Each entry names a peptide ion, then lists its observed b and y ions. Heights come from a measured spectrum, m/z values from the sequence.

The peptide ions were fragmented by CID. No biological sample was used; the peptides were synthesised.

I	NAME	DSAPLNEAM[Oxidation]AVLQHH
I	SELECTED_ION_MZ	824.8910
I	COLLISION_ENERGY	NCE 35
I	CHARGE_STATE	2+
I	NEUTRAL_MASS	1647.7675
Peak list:
ion 293.136: 3 <y2>;
ion 371.156: 1 <b4>;
ion 421.194: 5 <y3>;
ion 484.240: 2 <b5>;
ion 534.278: 37 <y4>;
ion 583.275: 7 <y10 2+>;
ion 598.283: 2 <b6>;
ion 633.347: 9 <y5>;
ion 639.817: 2 <y11 2+>;
ion 688.343: 100 <y12 2+>;
ion 704.384: 14 <y6>;
ion 723.862: 19 <y13 2+>;
ion 727.326: 6 <b7>;
ion 747.356: 3 <b14 2+>;
ion 767.378: 23 <y14 2+>;
ion 798.363: 6 <b8>;
ion 851.419: 10 <y7>;
ion 922.456: 20 <y8>;
ion 945.398: 3 <b9>;
ion 1016.435: 5 <b10>;
ion 1051.499: 14 <y9>;
ion 1115.504: 13 <b11>;
ion 1165.542: 16 <y10>;
ion 1228.588: 4 <b12>;
ion 1278.626: 2 <y11>;
ion 1356.646: 2 <b13>;
ion 1375.679: 5 <y12>;
ion 1493.705: 5 <b14>
//

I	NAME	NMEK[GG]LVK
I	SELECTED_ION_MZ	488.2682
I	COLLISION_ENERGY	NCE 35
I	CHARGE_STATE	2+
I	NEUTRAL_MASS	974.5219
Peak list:
ion 147.113: 19 <y1>;
ion 246.091: 54 <b2>;
ion 309.139: 2 <b4 2+>;
ion 359.265: 22 <y3>;
ion 365.727: 2 <y5 2+>;
ion 375.133: 24 <b3>;
ion 415.215: 1 <b6 2+>;
ion 431.247: 92 <y6 2+>;
ion 601.403: 94 <y4>;
ion 617.271: 8 <b4>;
ion 730.355: 100 <b5>;
ion 829.424: 90 <b6>;
ion 861.486: 12 <y6>
//

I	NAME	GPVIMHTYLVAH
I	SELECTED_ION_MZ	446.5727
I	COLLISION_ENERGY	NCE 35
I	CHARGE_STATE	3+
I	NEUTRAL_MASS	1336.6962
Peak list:
ion 155.081: 13 <b2>;
ion 156.077: 5 <y1>;
ion 220.137: 4 <y4 2+>;
ion 227.114: 8 <y2>;
ion 254.150: 16 <b3>;
ion 318.170: 2 <b6 2+>;
ion 326.182: 4 <y3>;
ion 352.192: 3 <y6 2+>;
ion 367.234: 10 <b4>;
ion 368.694: 4 <b7 2+>;
ion 420.722: 12 <y7 2+>;
ion 439.266: 5 <y4>;
ion 486.242: 71 <y8 2+>;
ion 498.274: 2 <b5>;
ion 506.768: 3 <b9 2+>;
ion 542.784: 100 <y9 2+>;
ion 556.302: 3 <b10 2+>;
ion 591.821: 1 <b11 2+>;
ion 592.318: 94 <y10 2+>;
ion 602.330: 5 <y5>;
ion 635.333: 3 <b6>;
ion 640.845: 2 <y11 2+>;
ion 703.377: 6 <y6>;
ion 840.436: 2 <y7>
//

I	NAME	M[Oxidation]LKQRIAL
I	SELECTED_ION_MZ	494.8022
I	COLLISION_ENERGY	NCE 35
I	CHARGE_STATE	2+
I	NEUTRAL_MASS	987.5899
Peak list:
ion 203.139: 6 <y2>;
ion 261.127: 16 <b2>;
ion 300.695: 3 <y5 2+>;
ion 316.223: 6 <y3>;
ion 337.194: 25 <b5 2+>;
ion 364.742: 35 <y6 2+>;
ion 389.222: 12 <b3>;
ion 393.736: 39 <b6 2+>;
ion 421.285: 19 <y7 2+>;
ion 429.255: 100 <b7 2+>;
ion 472.324: 34 <y4>;
ion 517.280: 5 <b4>;
ion 600.383: 78 <y5>;
ion 673.381: 6 <b5>;
ion 728.478: 51 <y6>;
ion 786.465: 5 <b6>;
ion 841.562: 3 <y7>;
ion 857.503: 4 <b7>
//

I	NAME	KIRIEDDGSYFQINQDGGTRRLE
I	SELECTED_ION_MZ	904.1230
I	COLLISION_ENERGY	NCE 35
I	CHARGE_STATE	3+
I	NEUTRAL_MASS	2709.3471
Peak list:
ion 320.711: 1 <b5 2+>;
ion 394.722: 60 <y7 2+>;
ion 398.287: 3 <b3>;
ion 417.246: 4 <y3>;
ion 452.236: 3 <y8 2+>;
ion 507.764: 3 <b9 2+>;
ion 511.371: 3 <b4>;
ion 573.347: 3 <y4>;
ion 589.296: 3 <b10 2+>;
ion 640.414: 9 <b5>;
ion 662.830: 7 <b11 2+>;
ion 693.858: 3 <y12 2+>;
ion 726.859: 5 <b12 2+>;
ion 731.416: 3 <y6>;
ion 755.441: 64 <b6>;
ion 767.392: 5 <y13 2+>;
ion 783.402: 8 <b13 2+>;
ion 788.437: 23 <y7>;
ion 840.423: 12 <b14 2+>;
ion 848.924: 8 <y14 2+>;
ion 870.468: 61 <b7>;
ion 892.440: 16 <y15 2+>;
ion 920.950: 100 <y16 2+>;
ion 961.966: 7 <b16 2+>;
ion 978.464: 85 <y17 2+>;
ion 990.477: 3 <b17 2+>;
ion 1014.521: 3 <b9>;
ion 1031.523: 7 <y9>;
ion 1035.977: 9 <y18 2+>;
ion 1069.511: 4 <b19 2+>;
ion 1100.499: 5 <y19 2+>;
ion 1147.562: 8 <b20 2+>;
ion 1157.041: 7 <y20 2+>;
ion 1177.585: 4 <b10>;
ion 1225.612: 3 <b21 2+>;
ion 1235.091: 3 <y21 2+>;
ion 1258.650: 1 <y11>;
ion 1282.154: 4 <b22 2+>;
ion 1291.633: 7 <y22 2+>;
ion 1324.653: 3 <b11>;
ion 1452.712: 4 <b12>;
ion 1565.796: 3 <b13>;
ion 1679.839: 3 <b14>;
ion 1922.924: 16 <b16>
//

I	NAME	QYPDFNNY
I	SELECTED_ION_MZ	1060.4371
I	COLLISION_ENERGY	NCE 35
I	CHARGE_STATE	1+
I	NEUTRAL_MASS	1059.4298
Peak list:
ion 410.167: 2 <y3>;
ion 557.235: 2 <y4>;
ion 651.277: 3 <b5>;
ion 765.320: 3 <b6>;
ion 769.315: 100 <y6>;
ion 879.363: 18 <b7>;
ion 932.378: 2 <y7>
//